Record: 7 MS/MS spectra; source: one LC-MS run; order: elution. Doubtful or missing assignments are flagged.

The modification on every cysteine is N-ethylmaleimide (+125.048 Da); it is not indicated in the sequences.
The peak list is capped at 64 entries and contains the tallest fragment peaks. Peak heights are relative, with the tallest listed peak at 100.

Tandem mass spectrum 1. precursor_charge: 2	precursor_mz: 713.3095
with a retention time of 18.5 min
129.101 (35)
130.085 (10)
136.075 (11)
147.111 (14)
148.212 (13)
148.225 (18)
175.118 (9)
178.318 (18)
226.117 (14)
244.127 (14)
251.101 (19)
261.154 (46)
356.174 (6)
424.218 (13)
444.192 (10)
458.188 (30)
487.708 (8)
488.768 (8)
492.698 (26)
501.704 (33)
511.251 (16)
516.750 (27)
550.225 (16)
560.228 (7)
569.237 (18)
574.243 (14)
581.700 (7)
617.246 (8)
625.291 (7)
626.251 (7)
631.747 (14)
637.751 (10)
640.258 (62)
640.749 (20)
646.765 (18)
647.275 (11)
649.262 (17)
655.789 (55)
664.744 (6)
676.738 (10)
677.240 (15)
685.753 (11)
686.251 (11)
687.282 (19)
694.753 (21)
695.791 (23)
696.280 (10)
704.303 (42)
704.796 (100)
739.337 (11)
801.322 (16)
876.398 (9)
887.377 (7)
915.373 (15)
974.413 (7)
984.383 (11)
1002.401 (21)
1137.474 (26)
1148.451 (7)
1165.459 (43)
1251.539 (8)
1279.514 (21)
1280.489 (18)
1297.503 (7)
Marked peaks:
* 147.111 = y_1 +K
* 261.154 = y_2 +N
* 424.218 = y_3 +Y
* 511.251 = y_4 +S
* 625.291 = y_5 +N
* 739.337 = y_6 +N
* 876.398 = y_7 +H
* 516.750 = y_8^2 +R
* 655.789 = y_10^2 +YD
* 550.225 = b_4
* 687.282 = b_5 +H
* 801.322 = b_6 +N
* 915.373 = b_7 +N
* 458.188 = b_7^2
* 1002.401 = b_8 +S
* 501.704 = b_8^2
* 1165.459 = b_9 +Y
* 1279.514 = b_10 +N
* 640.258 = b_10^2
* 129.101 = y_1-H2O
* 130.085 = y_1-NH3
* 244.127 = y_2-NH3
* 647.275 = y_10-NH3^2
* 984.383 = b_8-H2O
* 492.698 = b_8-H2O^2
* 1148.451 = b_9-NH3
* 631.747 = b_10-NH3^2
* 251.101 = a_2
* 887.377 = a_7
* 1137.474 = a_9
* 704.303 = precursor-H2O^2
* 704.796 = precursor-NH3^2
* 136.075 = imm. Y
First choice: DYDRHNNSYNK
ID confidence: firm, 99%
Intensity explained: 68%
Residues whose order the peaks leave open: Y2-D3

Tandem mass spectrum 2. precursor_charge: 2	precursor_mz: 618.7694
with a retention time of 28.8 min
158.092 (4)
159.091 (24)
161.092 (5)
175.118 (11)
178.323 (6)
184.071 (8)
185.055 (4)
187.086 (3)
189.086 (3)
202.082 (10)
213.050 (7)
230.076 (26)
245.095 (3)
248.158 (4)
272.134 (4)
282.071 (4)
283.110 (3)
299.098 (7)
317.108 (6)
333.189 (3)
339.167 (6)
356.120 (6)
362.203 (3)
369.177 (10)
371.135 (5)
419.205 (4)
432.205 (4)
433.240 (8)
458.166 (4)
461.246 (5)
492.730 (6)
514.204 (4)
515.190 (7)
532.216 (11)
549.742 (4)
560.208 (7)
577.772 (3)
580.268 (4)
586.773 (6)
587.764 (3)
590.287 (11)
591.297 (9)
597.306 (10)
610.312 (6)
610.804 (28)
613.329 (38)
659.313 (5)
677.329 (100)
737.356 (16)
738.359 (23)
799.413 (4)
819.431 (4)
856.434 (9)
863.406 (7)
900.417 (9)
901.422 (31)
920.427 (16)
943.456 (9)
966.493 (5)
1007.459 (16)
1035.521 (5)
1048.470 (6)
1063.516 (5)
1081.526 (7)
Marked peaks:
* 248.158 = y_2 +TK
* 362.203 = y_3 +N
* 433.240 = y_4 +A
* 677.329 = y_6 +PM[Oxidation]
* 339.167 = y_6^2
* 863.406 = y_7 +W
* 432.205 = y_7^2
* 920.427 = y_8 +G
* 1007.459 = y_9 +S
* 230.076 = b_2 +ND
* 317.108 = b_3 +S
* 560.208 = b_5 +GW
* 613.329 = y_6-CH4SO
* 659.313 = y_6-H2O
* 799.413 = y_7-CH4SO
* 856.434 = y_8-CH4SO
* 943.456 = y_9-CH4SO
* 213.050 = b_2-NH3
* 299.098 = b_3-H2O
* 356.120 = b_4-H2O
* 202.082 = a_2
* 532.216 = a_5
* 245.095 = internal PM[Oxidation]
* 159.091 = imm. W
First choice: NDSGWPM[Oxidation]ANTK
ID confidence: firm, 98%
Intensity explained: 53%
Residues whose order the peaks leave open: N1-D2, P6-M7, T10-K11

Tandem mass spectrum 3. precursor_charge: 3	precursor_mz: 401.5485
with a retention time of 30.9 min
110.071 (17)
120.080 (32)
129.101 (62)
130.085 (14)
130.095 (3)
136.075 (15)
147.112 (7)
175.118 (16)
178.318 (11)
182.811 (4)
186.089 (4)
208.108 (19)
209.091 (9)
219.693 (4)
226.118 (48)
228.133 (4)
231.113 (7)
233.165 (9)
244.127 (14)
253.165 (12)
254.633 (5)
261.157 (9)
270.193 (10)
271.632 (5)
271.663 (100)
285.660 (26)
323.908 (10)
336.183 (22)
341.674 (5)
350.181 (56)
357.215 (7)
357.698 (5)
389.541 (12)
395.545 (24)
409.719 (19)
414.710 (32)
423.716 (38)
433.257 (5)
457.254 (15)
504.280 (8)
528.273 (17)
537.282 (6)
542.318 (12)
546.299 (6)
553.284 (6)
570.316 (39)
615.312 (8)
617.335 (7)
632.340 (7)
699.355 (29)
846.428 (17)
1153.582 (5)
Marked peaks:
* 147.112 = y_1 +K
* 244.127 = y_2 +N[Ammonia-loss]
* 357.215 = y_3 +L
* 504.280 = y_4 +F
* 270.193 = b_2 +LR
* 433.257 = b_3 +Y
* 570.316 = b_4 +H
* 285.660 = b_4^2
* 699.355 = b_5 +E
* 350.181 = b_5^2
* 846.428 = b_6 +F
* 423.716 = b_6^2
* 129.101 = y_1-H2O
* 130.085 = y_1-NH3
* 226.118 = y_2-H2O
* 615.312 = y_5-H2O
* 253.165 = b_2-NH3
* 553.284 = b_4-NH3
* 341.674 = b_5-NH3^2
* 414.710 = b_6-H2O^2
* 542.318 = a_4
* 395.545 = precursor-H2O^3
* 110.071 = imm. H
* 120.080 = imm. F
* 136.075 = imm. Y
First choice: LRYHEFLN[Ammonia-loss]K
ID confidence: fair, 70%
Lower-ranked matches: another sequence or form (speculative, 30%)

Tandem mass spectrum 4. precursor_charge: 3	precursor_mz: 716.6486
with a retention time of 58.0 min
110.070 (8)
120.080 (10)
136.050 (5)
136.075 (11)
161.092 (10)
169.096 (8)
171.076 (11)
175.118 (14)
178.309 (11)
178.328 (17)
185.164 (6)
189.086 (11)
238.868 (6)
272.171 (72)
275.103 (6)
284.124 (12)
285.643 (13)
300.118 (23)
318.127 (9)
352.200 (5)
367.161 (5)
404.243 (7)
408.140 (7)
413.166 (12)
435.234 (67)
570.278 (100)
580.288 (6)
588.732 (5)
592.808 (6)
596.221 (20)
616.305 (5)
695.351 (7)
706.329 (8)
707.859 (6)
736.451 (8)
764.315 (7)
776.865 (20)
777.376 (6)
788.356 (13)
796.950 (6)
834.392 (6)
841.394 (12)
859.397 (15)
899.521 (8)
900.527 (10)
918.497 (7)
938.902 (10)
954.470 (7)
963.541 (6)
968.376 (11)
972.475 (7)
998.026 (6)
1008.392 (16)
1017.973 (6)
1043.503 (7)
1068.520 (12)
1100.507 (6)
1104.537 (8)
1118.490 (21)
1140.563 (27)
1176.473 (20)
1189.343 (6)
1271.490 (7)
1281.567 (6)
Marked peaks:
* 175.118 = y_1 +R
* 272.171 = y_2 +P
* 435.234 = y_3 +Y
* 788.356 = y_6 +S[Dehydrated]M[Oxidation]H
* 859.397 = y_7 +A
* 972.475 = y_8 +L
* 1043.503 = y_9 +A
* 1140.563 = y_10 +P
* 776.865 = y_14^2
* 834.392 = y_15^2 +D
* 189.086 = b_2 +TS
* 318.127 = b_3 +E
* 596.221 = b_5 +YD
* 764.315 = b_7 +PA
* 1008.392 = b_9 +DE
* 1176.473 = b_11 +PA
* 938.902 = b_17^2
* 954.470 = y_8-H2O
* 171.076 = b_2-H2O
* 300.118 = b_3-H2O
* 161.092 = a_2
* 169.096 = internal PA
* 284.124 = internal DPA
* 408.140 = internal EYD
* 413.166 = internal PADE
* 110.070 = imm. H
* 136.075 = imm. Y
First choice: TSEYDPADEPALAS[Dehydrated]M[Oxidation]HYPR
ID confidence: fair, 65%
Lower-ranked matches: TSEYDPADEPALAS[Dehydrated]MH[Oxidation]YPR (speculative, 20%)
Source protein: BY PROTMAP: gi|472588555|gb|EMS26027.1| NADH dehydrogenase (Ubiquinone) 1 beta subcomplex 8 [Rhodosporidium toruloides NP11] gi|647396344|emb|CDR38440.1| RHTO0S03e09538g1_1 [Rhodosporidium toruloides] (FGENESH: predicted gene_1.478, A0A0K3C7I1)
Organism: Rhodotorula toruloides

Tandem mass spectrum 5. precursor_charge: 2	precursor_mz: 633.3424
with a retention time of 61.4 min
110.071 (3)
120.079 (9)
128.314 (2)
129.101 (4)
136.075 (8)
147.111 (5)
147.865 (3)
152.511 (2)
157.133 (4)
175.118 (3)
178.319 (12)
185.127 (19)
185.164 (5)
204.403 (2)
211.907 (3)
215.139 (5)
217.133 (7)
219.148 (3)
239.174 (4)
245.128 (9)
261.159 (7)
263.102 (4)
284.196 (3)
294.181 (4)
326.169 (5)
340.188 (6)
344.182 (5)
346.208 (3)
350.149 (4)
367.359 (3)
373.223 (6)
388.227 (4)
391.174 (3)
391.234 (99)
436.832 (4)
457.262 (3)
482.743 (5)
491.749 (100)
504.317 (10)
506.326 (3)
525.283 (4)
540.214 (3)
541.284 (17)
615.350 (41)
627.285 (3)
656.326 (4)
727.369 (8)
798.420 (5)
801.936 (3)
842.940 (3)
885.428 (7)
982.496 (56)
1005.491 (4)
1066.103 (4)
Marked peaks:
* 175.118 = y_1 +R
* 388.227 = y_4 +GVG
* 525.283 = y_5 +H
* 656.326 = y_6 +M
* 727.369 = y_7 +A
* 798.420 = y_8 +A
* 885.428 = y_9 +S
* 982.496 = y_10 +P
* 491.749 = y_10^2
* 541.284 = y_11^2 +V
* 185.127 = b_2 +LA
* 284.196 = b_3 +V
* 482.743 = y_10-H2O^2
* 157.133 = a_2
* 110.071 = imm. H
First choice: LAVPSAAMHGVGR
ID confidence: firm, 99%
Intensity explained: 44%
Residues whose order the peaks leave open: L1-A2, G10-G12

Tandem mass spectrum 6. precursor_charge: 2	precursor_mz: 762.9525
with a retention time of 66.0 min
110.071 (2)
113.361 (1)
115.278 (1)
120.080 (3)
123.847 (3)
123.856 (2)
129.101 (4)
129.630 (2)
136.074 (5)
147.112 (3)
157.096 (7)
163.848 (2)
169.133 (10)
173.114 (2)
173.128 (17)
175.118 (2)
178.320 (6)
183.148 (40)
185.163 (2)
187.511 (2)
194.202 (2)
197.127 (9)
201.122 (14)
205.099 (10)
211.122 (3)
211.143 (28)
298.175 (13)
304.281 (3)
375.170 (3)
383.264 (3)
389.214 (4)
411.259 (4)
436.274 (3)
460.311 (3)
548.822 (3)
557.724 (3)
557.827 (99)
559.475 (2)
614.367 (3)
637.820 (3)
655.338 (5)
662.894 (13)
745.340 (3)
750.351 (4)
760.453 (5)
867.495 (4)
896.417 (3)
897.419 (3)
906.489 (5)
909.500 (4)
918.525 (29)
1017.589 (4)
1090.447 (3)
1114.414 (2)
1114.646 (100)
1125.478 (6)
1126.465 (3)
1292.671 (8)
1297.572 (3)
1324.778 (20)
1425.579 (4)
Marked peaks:
* 147.112 = y_1 +K
* 460.311 = y_4 +VIT
* 760.453 = y_7 +SNV
* 918.525 = y_9 +SA
* 1017.589 = y_10 +V
* 1114.646 = y_11 +P
* 557.827 = y_11^2
* 614.367 = y_12^2 +I
* 1324.778 = y_13 +P
* 662.894 = y_13^2
* 201.122 = b_2 +TV
* 298.175 = b_3 +P
* 411.259 = b_4 +I
* 129.101 = y_1-H2O
* 548.822 = y_11-H2O^2
* 173.128 = a_2
* 383.264 = a_4
* 169.133 = internal VP-CO
* 183.148 = internal PI-CO
* 197.127 = internal VP
* 211.143 = internal PI
First choice: TVPIPVSASNVVITK
ID confidence: firm, 99%
Intensity explained: 75%
Residues whose order the peaks leave open: T1-V2, S7-A8, S9-V11, V12-T14

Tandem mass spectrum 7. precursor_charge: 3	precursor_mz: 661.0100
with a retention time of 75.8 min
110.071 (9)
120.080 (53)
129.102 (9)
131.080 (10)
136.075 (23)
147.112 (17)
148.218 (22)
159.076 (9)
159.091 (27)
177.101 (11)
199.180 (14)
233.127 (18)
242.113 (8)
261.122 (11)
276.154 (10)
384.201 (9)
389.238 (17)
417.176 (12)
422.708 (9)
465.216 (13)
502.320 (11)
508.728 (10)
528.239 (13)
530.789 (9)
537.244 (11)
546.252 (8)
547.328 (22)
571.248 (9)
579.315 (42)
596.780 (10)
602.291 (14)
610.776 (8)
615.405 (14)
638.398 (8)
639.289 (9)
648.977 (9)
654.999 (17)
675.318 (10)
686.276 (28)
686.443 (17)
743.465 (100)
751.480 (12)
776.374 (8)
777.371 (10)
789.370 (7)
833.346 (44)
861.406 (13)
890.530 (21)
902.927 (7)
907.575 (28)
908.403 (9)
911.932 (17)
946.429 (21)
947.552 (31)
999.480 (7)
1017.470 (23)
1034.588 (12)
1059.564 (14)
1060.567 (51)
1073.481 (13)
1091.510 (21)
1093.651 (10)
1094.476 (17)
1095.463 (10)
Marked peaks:
* 147.112 = y_1 +K
* 276.154 = y_2 +E
* 389.238 = y_3 +L
* 502.320 = y_4 +L
* 615.405 = y_5 +L
* 686.443 = y_6 +A
* 743.465 = y_7 +G
* 890.530 = y_8 +F
* 947.552 = y_9 +G
* 1034.588 = y_10 +S
* 384.201 = b_3 +VFH
* 675.318 = b_6 +SFG
* 789.370 = b_8 +GG
* 546.252 = b_12^2
* 129.102 = y_1-H2O
* 465.216 = b_10-H2O^2
* 508.728 = b_11-H2O^2
* 1073.481 = b_12-H2O
* 537.244 = b_12-H2O^2
* 610.776 = b_13-H2O^2
* 639.289 = b_14-H2O^2
* 654.999 = precursor-H2O^3
* 131.080 = internal GT-CO
* 159.076 = internal GT
* 110.071 = imm. H
* 120.080 = imm. F
First choice: VFHSFGGGTGSGFGALLLEK
ID confidence: firm, 99%
Intensity explained: 42%
Residues whose order the peaks leave open: V1-H3, S4-G6, T9-G10

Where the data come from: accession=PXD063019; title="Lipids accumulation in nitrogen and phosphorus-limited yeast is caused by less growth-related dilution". Species in the dataset: Yarrowia lipolytica and Rhodotorula toruloides. Experimental condition: strain: IFO0880; material: cells; method: label-free data-dependent acquisition, Orbitrap Fusion Lumos. Proteolysis: trypsin. MS2 fragmentation method: HCD.